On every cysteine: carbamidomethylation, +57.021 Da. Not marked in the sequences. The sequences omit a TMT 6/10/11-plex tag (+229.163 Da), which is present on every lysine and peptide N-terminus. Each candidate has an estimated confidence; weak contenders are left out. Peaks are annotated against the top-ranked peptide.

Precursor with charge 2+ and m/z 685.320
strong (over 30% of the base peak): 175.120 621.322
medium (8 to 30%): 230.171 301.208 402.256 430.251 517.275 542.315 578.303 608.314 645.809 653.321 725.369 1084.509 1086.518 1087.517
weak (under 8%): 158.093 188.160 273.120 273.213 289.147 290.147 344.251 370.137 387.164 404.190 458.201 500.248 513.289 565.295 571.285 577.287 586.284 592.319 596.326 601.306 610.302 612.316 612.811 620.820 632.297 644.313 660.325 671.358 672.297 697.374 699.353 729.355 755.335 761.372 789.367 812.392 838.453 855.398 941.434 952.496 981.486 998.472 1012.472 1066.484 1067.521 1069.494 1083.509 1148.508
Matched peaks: 175.12 [y1] | 290.15 [y2] | 404.19 [y3] | 517.28 [y4] | 301.21 [b1] | 430.25 [b2] | 577.29 [b3] | 158.09 [y1-17] | 273.12 [y2-17] | 387.16 [y3-17] | 500.25 [y4-17] | 729.36 [y6-64] | 513.29 [b3-64] | 660.33 [b4-64] | 789.37 [b5-64] | 273.21 [a1] | 402.26 [a2] | 653.32 [precursor-64(2+)] | 230.17 [tag ion]
Top candidate: AEM[Oxidation]M[Oxidation]ELNDR, 99%
PTMs: oxidation on M3 and oxidation on M4; Chemical formula: C51[13C]4H93N14[15N]O21S2; Share of listed intensity explained: 32%; Bond coverage: 7 of 8; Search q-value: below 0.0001; Protein: Glial fibrillary acidic protein (Gfap, P03995); Position in protein: 68-76

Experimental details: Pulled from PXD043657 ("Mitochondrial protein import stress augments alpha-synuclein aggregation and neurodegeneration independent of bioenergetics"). In terms of species, the sample is from Mus musculus. Conditions of this sample: material: spinal cord, Triton X-100 insoluble fraction; extract: 0.5% Triton X-100 insoluble fraction. Proteolytic enzyme: trypsin. The instrument in this experiment was Orbitrap Fusion Lumos.